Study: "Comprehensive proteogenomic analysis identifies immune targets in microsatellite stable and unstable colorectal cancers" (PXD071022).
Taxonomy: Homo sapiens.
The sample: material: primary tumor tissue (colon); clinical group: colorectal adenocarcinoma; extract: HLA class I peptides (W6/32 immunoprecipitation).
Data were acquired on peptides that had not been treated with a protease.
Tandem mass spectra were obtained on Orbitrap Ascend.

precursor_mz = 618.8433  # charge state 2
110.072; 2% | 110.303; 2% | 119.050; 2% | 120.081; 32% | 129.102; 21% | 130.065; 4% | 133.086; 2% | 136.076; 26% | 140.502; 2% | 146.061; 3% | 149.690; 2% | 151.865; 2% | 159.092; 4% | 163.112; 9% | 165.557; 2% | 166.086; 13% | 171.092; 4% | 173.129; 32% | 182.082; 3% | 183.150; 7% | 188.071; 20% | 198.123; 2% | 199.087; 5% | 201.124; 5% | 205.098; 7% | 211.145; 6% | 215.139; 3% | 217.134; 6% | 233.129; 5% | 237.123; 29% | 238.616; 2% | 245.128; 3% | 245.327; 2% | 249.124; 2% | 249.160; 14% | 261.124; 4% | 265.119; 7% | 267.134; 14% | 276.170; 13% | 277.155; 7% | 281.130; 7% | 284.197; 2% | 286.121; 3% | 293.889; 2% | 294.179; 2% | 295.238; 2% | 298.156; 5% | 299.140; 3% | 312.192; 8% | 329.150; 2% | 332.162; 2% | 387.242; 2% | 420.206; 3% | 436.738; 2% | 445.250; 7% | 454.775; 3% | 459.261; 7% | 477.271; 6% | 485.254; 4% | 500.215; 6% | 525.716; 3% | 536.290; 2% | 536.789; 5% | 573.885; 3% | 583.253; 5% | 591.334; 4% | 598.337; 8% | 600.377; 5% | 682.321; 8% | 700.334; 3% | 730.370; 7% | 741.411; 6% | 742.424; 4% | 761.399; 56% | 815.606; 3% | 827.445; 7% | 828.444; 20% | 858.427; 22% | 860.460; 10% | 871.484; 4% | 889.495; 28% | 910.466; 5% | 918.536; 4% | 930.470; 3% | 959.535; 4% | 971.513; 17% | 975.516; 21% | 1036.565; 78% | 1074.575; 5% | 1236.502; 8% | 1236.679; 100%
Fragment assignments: 166.086 = y1, 329.150 = y2, 485.254 = y3, 598.337 = y4, 761.399 = y5, 889.495 = y6, 445.250 = y6²⁺, 1036.565 = y7, 201.124 = b2, 454.775 = b7²⁺, 436.738 = y6-NH3²⁺, 459.261 = b4-NH3, 173.129 = a2, 1236.679 = precursor, 120.081 = F immonium, 136.076 = Y immonium
Top hit: SIFKYLRYF
Probability: 99%
Other possibilities: -
Elemental formula: C63H89N13O13 | Calculated mass: 1235.6703 Da | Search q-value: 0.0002 | From protein: TBC1 domain family member 2B (TBC1D2B, Q9UPU7) | Protein's organism: Homo sapiens | Neutral mass: 1235.672 Da | Order not fixed by the main ion series: S1-I2